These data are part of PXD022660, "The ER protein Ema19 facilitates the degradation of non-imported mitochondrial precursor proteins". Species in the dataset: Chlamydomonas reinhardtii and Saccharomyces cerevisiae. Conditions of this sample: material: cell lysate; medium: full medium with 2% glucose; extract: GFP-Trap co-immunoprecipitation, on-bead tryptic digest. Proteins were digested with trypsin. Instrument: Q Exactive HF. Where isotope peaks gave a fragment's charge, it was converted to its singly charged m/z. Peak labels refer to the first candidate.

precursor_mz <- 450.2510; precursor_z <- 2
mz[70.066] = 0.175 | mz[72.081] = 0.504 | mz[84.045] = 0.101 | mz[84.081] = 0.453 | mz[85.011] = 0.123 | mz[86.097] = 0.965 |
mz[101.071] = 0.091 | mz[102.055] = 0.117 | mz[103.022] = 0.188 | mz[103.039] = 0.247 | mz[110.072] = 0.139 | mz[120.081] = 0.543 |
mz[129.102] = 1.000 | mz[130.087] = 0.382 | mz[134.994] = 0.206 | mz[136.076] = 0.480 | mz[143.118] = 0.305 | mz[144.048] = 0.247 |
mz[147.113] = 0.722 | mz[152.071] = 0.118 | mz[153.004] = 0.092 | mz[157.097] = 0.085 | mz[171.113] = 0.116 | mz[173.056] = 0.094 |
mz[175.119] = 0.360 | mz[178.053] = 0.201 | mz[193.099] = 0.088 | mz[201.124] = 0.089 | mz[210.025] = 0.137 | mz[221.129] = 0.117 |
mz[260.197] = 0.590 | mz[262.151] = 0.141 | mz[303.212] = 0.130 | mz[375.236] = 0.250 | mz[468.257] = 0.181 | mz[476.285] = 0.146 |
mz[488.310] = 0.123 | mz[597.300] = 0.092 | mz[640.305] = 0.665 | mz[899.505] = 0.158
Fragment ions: 147.113 (y1 +K) | 260.197 (y2 +I) | 173.056 (b1 +[+43.0058]-E) | 640.305 (b5) | 129.102 (y1-18) | 130.087 (y1-17) | 468.257 (internal-VRPD) | 70.066 (P immonium) | 72.081 (V immonium) | 84.045 (E-18 immonium) | 84.081 (K-17 immonium) | 86.097 (L/I immonium) | 102.055 (E immonium)
Best match: [+43.0058]-EVRPDIK, 0.70; else something else, 0.30